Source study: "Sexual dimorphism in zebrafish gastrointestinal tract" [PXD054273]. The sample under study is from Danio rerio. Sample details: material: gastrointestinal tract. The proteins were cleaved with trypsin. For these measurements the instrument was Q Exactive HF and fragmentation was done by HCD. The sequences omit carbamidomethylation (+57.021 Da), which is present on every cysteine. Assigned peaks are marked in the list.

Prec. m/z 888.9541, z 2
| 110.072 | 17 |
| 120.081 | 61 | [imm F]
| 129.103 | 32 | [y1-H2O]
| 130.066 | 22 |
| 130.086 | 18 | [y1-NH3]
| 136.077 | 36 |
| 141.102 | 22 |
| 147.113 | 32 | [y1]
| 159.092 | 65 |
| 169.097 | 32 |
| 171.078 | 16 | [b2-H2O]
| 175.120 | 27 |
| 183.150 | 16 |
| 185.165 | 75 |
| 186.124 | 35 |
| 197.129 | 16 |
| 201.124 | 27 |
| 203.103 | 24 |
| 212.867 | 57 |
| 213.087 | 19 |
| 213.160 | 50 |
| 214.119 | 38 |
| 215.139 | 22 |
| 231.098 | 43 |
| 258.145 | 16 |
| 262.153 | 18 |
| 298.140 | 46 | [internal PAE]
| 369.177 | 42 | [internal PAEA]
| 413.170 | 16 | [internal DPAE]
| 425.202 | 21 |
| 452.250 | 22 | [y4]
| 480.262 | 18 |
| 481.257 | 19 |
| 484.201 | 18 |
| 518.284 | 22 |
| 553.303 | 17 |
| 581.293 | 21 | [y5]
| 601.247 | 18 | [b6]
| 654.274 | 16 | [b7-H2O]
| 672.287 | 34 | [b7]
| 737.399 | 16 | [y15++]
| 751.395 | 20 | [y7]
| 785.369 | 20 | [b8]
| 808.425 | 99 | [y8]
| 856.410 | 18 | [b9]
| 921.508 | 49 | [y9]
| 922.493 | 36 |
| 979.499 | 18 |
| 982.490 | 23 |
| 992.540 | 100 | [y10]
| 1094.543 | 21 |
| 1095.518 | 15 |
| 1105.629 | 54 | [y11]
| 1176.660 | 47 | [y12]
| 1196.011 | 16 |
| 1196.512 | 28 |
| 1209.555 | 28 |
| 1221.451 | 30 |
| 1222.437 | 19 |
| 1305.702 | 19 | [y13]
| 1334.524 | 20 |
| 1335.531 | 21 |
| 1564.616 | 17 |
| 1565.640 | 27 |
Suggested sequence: STDPAEAIAIGAVEASFK
Estimated confidence: 99%
Modifications: none
Error: -0.3 ppm
Matched intensity: 42%
Backbone bonds with an ion: 11 of 17
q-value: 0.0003
Protein: Pyruvate kinase PKM isoform X1 (pkma, A0AC58HSQ6)
Cleavage: one end was not made by the enzyme
Order taken from the database: S1-D3, P4-A5, A12-V13, A15-F17